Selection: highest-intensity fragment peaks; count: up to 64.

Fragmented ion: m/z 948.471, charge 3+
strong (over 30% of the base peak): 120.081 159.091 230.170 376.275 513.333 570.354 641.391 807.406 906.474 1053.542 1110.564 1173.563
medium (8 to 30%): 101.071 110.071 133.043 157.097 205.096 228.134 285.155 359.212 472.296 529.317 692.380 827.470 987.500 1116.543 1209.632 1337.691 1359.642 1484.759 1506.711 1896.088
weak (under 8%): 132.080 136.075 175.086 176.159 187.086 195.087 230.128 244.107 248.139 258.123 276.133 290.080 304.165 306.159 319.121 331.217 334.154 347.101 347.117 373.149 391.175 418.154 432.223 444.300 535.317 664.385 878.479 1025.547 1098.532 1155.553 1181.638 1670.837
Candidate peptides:
1. [TMT6plex]-ELGYDVFGVQFWGEC[Carbamidomethyl]WAGHK[TMT6plex], probability 0.99
Modified residues: a TMT 6/10/11-plex tag on the N-terminus, carbamidomethylation on C15 and a TMT 6/10/11-plex tag on K20; Calculated monoisotopic mass: 2842.3943 Da; Explained intensity: 97%; From protein: Uncharacterized protein (NEMVEDRAFT_v1g241995, A7S0I9); Protein positions: 105-124; Neutral mass: 2842.391 Da
Peak assignments: 120.081: imm F, 807.406: b5, 570.354: y3, 906.474: b6, 1110.564: b8, 159.091: imm W, 376.275: y1, 641.391: y4, 513.333: y2, 230.170: cleaved tag, 1173.563: y8, 1053.542: b7, 1209.632: b9, 987.500: y6, 101.071: imm Q, 359.212: b1, 827.470: y5, 1359.642: y9, 1337.691: b10, 529.317: b3, 692.380: b4, 157.097: int. GV, 472.296: b2, 110.071: imm H, 205.096: int. FG, 1484.759: b11, 228.134: int. VQ, 1506.711: y10, 285.155: int. GVQ, 1116.543: y7, 133.043: imm C(cam), 304.165: int. VFG, 248.139: int. QF-CO, 1181.638: a9, 347.101: int. GEC[Carbamidomethyl], 319.121: int. C[Carbamidomethyl]W-CO, 276.133: int. QF, 373.149: int. WGE, 334.154: int. FW, 878.479: a6, 432.223: int. FGVQ, 331.217: a1, 306.159: int. FW-CO, 244.107: int. WG, 136.075: imm Y, 1670.837: b12, 664.385: a4, 347.117: int. C[Carbamidomethyl]W, 1025.547: a7, 258.123: int. WA, 1098.532: y7-H2O, 444.300: a2, 290.080: int. EC[Carbamidomethyl], 391.175: int. FWG, 195.087: int. GH, 418.154: int. C[Carbamidomethyl]WA, 1155.553: y8-H2O, 230.128: int. WA-CO

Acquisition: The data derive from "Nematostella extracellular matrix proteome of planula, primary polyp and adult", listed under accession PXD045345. Source organism: Nematostella vectensis. The sample: material: decellularized mesoglea (extracellular matrix). The proteins underwent trypsin digestion. Instrument: Q Exactive.